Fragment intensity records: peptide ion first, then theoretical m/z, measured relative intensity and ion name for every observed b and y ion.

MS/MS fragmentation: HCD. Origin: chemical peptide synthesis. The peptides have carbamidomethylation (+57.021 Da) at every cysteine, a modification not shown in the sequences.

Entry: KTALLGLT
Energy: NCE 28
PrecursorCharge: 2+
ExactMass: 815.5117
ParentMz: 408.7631
mzs: [697.461, 584.377, 527.355, 414.271, 403.255, 301.187, 292.692, 290.171, 264.181, 233.150, 230.150, 120.066]
intensities: [53, 84, 17, 12, 2, 2, 3, 2, 1, 8, 3, 100]
annotation: ["b7", "b6", "b5", "b4", "y4", "b3", "b6^2", "y3", "b5^2", "y2", "b2", "y1"]

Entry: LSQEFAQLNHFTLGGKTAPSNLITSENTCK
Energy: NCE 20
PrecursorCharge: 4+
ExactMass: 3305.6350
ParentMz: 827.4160
mzs: [1178.108, 1121.566, 1065.525, 1065.191, 1036.180, 1031.516, 996.507, 993.494, 972.502, 952.440, 950.480, 945.983, 917.473, 901.457, 889.441, 877.778, 857.118, 839.356, 822.412, 804.389, 785.741, 765.391, 759.383, 748.047, 738.309, 708.849, 682.330, 651.277, 605.293, 522.234, 476.724, 458.225, 420.182, 201.123, 147.113]
intensities: [32, 29, 18, 11, 7, 14, 6, 20, 7, 22, 21, 5, 4, 15, 8, 6, 9, 100, 48, 7, 17, 9, 5, 10, 26, 6, 4, 9, 4, 5, 8, 9, 10, 12, 7]
annotation: ["b22^2", "b21^2", "y9", "y29^3", "y28^3", "b9", "y19^2", "y27^3", "b18^2", "y8", "y26^3", "y18^2", "b8", "y25^3", "y17^2", "y24^3", "b24^3", "y7", "b15^2", "b7", "b22^3", "b13^2", "y21^3", "b21^3", "y6", "b12^2", "y12^2", "y5", "b5", "y4", "y8^2", "b4", "y7^2", "b2", "y1"]

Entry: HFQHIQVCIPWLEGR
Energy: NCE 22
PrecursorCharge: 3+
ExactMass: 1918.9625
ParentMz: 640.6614
mzs: [1163.578, 1129.582, 1030.514, 891.959, 870.483, 844.922, 818.425, 757.399, 723.859, 660.346, 629.324, 582.293, 565.295, 550.252, 525.751, 445.735, 413.193, 396.201, 379.203, 232.140]
intensities: [17, 11, 12, 11, 11, 5, 5, 100, 3, 9, 14, 58, 3, 5, 64, 20, 3, 24, 46, 3]
annotation: ["b9", "y9", "y8", "y14^2", "y7", "b13^2", "y13^2", "y6", "b11^2", "y5", "y10^2", "b9^2", "y9^2", "b4", "b8^2", "b7^2", "b3", "b6^2", "y6^2", "y2"]

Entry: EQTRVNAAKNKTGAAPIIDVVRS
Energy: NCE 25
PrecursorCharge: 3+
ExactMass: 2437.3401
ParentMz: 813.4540
mzs: [1440.817, 1326.774, 1198.679, 1112.581, 1097.631, 1089.105, 1040.610, 1040.603, 998.538, 990.037, 969.573, 932.524, 898.536, 875.982, 870.443, 819.440, 784.960, 770.913, 735.395, 728.369, 720.912, 699.876, 688.399, 671.365, 663.891, 620.841, 614.326, 575.315, 556.794, 499.773, 460.288, 449.771, 361.219, 262.151]
intensities: [1, 3, 33, 6, 30, 2, 7, 7, 15, 12, 17, 3, 64, 4, 11, 2, 3, 100, 25, 2, 12, 12, 4, 33, 9, 58, 1, 3, 9, 2, 13, 3, 1, 1]
annotation: ["y14", "y13", "y12", "b10", "y11", "b21^2", "y10", "y20^2", "b9", "b19^2", "y9", "b18^2", "y8", "b17^2", "b8", "b16^2", "y15^2", "b15^2", "b14^2", "b6", "y14^2", "b13^2", "y6", "b12^2", "y13^2", "b11^2", "b5", "y5", "b10^2", "b9^2", "y4", "y8^2", "y3", "y2"]

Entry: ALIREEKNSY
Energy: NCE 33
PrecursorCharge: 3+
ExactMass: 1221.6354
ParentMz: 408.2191
mzs: [925.437, 769.336, 712.399, 576.306, 519.764, 511.251, 477.772, 463.222, 383.156, 320.650, 269.113, 185.128, 182.081]
intensities: [4, 2, 5, 24, 100, 53, 4, 11, 4, 2, 46, 23, 63]
annotation: ["y7", "y6", "b6", "y9^2", "y8^2", "y4", "b8^2", "y7^2", "y3", "y5^2", "y2", "b2", "y1"]

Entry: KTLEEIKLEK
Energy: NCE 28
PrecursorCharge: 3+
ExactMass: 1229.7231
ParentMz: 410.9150
mzs: [1001.588, 888.504, 842.498, 759.461, 714.403, 630.419, 601.319, 551.821, 542.816, 517.334, 501.298, 478.295, 472.277, 444.755, 389.239, 380.234, 343.234, 315.713, 276.155, 259.171, 230.150, 147.113]
intensities: [5, 95, 3, 42, 16, 28, 25, 100, 23, 62, 51, 4, 11, 18, 56, 4, 6, 55, 17, 10, 4, 37]
annotation: ["y8", "y7", "b7", "y6", "b6", "y5", "b5", "y9^2", "b9^2", "y4", "y8^2", "b8^2", "b4", "y7^2", "y3", "y6^2", "b3", "y5^2", "y2", "y4^2", "b2", "y1"]

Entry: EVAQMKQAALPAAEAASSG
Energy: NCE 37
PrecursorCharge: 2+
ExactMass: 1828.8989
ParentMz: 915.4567
mzs: [1070.566, 957.482, 886.445, 815.408, 760.347, 755.390, 687.349, 655.350, 619.832, 584.313, 559.254, 535.787, 479.245, 428.214, 300.155, 250.103, 229.118, 163.071]
intensities: [100, 51, 13, 17, 24, 4, 7, 7, 13, 15, 25, 12, 5, 27, 5, 17, 19, 17]
annotation: ["b10", "b9", "b8", "b7", "y9", "b15^2", "b6", "b13^2", "b12^2", "b11^2", "b5", "b10^2", "b9^2", "b4", "b3", "y3", "b2", "y2"]

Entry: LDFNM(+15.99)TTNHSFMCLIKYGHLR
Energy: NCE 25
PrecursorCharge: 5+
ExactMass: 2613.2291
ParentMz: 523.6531
mzs: [886.526, 773.442, 762.894, 747.024, 719.378, 709.010, 659.998, 645.844, 645.347, 592.633, 580.324, 554.618, 500.309, 490.230, 482.283, 443.767, 425.262, 387.224, 387.218, 376.187, 323.177, 288.203, 229.118, 175.119]
intensities: [3, 12, 14, 100, 12, 53, 42, 8, 26, 12, 24, 12, 13, 5, 10, 15, 6, 21, 21, 4, 5, 5, 65, 6]
annotation: ["y7", "y6", "y12^2", "y18^3", "y11^2", "y17^3", "y16^3", "y10^2", "y5", "y14^3", "y9^2", "y13^3", "y8^2", "b4", "y4", "y7^2", "y3", "y6^2", "y9^3", "b3", "y5^2", "y2", "b2", "y1"]